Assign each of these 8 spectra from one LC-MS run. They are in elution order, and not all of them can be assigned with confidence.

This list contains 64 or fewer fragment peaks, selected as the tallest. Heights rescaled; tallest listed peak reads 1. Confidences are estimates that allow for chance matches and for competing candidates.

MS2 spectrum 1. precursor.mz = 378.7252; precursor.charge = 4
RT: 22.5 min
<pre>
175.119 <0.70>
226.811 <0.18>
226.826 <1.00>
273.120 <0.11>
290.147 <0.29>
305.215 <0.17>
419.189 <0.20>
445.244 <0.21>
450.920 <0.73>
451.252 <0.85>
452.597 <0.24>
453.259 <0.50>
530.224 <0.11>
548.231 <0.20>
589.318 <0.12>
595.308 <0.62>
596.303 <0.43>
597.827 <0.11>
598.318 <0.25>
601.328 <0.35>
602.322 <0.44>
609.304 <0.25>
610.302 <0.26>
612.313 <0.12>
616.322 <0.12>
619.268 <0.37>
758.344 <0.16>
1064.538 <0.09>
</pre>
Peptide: [TMTpro]-K[TMTpro]RAEEDR
Conf.: 98%
Elemental formula: C51[13C]14H112N16[15N]4O20; Taxon: Bdellovibrio bacteriovorus
Fragment annotation: y1 (175.119), y2-NH3 (273.120), y2 (290.147), tag ion (305.215), y3 (419.189), y4-H2O (530.224), y4 (548.231), y5 (619.268), y6-NH3 (758.344)

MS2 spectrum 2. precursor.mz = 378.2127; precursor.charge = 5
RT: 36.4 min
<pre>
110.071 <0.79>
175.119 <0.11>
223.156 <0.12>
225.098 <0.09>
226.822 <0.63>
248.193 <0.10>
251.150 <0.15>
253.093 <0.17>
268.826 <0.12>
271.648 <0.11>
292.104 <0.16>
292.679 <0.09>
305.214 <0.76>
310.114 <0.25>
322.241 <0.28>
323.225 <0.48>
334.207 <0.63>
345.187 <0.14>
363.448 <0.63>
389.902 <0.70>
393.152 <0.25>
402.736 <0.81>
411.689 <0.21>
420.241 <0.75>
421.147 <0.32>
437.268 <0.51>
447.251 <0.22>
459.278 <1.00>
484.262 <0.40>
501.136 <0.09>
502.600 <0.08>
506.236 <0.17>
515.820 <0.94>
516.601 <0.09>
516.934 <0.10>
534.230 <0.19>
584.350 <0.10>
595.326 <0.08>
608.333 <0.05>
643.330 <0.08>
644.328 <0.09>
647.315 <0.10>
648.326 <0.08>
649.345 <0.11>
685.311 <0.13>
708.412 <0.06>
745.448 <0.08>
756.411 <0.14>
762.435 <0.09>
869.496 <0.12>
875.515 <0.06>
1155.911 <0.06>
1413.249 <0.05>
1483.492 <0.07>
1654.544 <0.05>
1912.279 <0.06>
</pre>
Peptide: none found

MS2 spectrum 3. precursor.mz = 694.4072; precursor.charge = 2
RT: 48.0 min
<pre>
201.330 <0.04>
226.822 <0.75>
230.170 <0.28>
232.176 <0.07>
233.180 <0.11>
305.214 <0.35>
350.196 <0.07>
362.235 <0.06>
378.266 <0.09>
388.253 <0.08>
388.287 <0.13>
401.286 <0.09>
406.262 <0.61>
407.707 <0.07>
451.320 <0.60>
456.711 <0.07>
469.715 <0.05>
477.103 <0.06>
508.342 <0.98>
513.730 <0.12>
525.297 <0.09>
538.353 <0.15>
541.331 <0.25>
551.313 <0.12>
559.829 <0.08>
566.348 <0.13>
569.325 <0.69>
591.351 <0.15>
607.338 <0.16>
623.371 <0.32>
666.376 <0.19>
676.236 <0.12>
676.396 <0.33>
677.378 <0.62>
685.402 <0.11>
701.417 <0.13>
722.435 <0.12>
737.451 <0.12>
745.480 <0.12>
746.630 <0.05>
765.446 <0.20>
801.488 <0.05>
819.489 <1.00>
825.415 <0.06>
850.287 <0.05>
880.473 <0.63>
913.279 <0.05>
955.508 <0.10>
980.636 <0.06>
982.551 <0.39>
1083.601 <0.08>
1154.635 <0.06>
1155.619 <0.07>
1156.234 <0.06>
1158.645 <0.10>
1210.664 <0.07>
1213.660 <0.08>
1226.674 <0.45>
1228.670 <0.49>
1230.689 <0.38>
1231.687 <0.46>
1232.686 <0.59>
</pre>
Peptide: [TMTpro]-TM[Oxidation]IVGDK[TMTpro]
Conf.: 65%
Fragment annotation: tag ion (305.214), a1 (378.266), b1 (406.262), y1 (451.320), a2 (525.297), y2 (566.348), y3 (623.371), b3 (666.376), precursor-H2O++ (685.402), y4 (722.435), a4 (737.451), b4 (765.446), y6 (982.551)

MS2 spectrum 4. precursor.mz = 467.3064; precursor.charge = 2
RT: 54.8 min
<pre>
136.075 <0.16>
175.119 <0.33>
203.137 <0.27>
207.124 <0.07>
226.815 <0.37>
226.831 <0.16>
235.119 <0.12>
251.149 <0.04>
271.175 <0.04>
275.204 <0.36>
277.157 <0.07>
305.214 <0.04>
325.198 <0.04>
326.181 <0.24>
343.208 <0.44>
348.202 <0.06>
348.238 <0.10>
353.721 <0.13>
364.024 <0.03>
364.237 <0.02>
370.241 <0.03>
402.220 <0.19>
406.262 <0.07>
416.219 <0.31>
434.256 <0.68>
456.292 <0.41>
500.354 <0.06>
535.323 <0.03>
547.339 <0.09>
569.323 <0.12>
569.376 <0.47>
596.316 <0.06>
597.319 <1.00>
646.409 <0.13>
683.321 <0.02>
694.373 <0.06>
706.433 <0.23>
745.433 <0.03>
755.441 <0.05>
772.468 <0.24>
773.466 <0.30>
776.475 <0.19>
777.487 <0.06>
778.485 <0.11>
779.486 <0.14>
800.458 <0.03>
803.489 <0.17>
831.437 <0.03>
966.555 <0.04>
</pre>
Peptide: unassigned
Part of the spectrum fits: [TMTpro]-EYPHLIPAR/3 at m/z 467.27, with y1 (175.119), y3 (343.208), y4 (456.292), y5 (569.376), b2 (597.319), b3 (694.373), y6 (706.433), y7 (803.489), b4 (831.437), y8 (966.555)

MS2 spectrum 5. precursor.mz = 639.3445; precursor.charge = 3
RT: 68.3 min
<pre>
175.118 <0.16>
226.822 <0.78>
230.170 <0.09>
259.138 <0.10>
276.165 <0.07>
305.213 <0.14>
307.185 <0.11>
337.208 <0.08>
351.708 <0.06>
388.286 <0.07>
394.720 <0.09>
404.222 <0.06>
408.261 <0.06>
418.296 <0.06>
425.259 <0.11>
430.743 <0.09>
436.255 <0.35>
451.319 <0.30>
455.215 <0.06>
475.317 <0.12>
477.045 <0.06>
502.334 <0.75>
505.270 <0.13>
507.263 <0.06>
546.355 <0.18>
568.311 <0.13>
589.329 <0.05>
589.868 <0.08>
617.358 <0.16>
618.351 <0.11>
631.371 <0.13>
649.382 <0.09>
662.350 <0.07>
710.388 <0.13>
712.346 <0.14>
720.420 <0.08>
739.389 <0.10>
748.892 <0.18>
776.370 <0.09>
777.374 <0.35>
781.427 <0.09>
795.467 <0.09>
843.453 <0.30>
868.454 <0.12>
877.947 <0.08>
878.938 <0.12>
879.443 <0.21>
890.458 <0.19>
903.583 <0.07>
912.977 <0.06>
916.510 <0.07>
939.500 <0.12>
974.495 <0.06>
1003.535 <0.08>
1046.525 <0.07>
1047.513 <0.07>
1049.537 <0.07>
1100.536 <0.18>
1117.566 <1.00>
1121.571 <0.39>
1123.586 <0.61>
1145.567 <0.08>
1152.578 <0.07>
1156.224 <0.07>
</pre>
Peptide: [TMTpro]-DYGVLFEDRGIATR
Conf.: 85%
Elemental formula: C79[13C]7H135N21[15N]2O26; Taxon: Bdellovibrio bacteriovorus
Fragment annotation: y1 (175.118), y2-NH3 (259.138), y2 (276.165), tag ion (305.213), y6++ (337.208), y7++ (394.720), b4 (739.389), y13++ (748.892), y9-H2O (1046.525), y9-NH3 (1047.513)
Apparently also in the isolation window: [TMTpro]-MPEDLLTR/2 at m/z 639.86, with y4 (502.334), y5 (617.358), b3 (662.350), b4 (777.374), y7 (843.453), b5 (890.458), b6 (1003.535)

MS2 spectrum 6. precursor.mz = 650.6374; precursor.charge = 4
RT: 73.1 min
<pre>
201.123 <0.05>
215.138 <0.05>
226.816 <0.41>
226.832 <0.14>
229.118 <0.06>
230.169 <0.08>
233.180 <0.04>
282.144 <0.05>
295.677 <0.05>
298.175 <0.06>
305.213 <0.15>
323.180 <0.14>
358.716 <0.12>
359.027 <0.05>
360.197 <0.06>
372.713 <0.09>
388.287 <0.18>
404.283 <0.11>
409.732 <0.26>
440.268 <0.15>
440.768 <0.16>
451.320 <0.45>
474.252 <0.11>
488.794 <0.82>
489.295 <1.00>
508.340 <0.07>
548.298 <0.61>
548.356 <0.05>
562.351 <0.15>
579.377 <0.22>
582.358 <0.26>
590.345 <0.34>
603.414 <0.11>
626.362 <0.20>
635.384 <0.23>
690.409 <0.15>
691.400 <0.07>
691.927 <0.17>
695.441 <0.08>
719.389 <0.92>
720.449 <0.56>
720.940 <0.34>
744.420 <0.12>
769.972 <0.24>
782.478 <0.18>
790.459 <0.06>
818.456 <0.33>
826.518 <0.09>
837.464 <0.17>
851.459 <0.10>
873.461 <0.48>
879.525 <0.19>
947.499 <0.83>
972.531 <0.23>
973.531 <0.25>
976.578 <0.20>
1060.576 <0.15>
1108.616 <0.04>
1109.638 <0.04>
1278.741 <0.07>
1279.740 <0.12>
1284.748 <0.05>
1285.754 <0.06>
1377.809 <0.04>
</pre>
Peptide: unknown
Part of the spectrum fits: [TMTpro]-ENPVEVPPSLMK[TMTpro]/3 at m/z 650.04, with y1 (451.320), b2 (548.298), y2 (582.358), y3 (695.441), b4 (744.420), y4 (782.478), b5 (873.461), y5 (879.525), b6 (972.531), y6 (976.578)

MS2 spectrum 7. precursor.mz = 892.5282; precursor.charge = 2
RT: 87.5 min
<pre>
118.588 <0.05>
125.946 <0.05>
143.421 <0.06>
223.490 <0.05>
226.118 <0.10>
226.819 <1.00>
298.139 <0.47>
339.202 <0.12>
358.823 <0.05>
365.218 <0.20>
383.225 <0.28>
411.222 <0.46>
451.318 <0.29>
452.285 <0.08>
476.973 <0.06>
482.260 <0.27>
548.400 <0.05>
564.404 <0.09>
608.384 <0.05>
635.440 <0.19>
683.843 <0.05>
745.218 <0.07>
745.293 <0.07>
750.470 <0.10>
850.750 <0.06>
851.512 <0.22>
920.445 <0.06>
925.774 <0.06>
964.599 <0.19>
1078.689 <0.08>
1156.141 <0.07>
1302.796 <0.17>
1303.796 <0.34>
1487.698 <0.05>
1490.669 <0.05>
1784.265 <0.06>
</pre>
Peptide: unknown

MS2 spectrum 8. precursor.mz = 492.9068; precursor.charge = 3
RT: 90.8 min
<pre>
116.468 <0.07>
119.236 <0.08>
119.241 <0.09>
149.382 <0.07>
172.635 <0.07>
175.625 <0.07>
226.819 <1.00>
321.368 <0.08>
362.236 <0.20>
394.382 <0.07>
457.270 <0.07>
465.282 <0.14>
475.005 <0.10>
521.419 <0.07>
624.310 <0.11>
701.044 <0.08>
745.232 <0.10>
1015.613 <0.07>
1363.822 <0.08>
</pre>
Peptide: no reliable match

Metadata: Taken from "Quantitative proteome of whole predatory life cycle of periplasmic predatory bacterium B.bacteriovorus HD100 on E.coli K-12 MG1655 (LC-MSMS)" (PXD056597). The specimen is from Bdellovibrio bacteriovorus HD100. Conditions of this sample: strain: HD100 and K-12 MG1655; material: cell pellet; genotype: wild type; medium: Ca/HEPES buffer. enzyme=trypsin. MS/MS acquired on Orbitrap Fusion Lumos.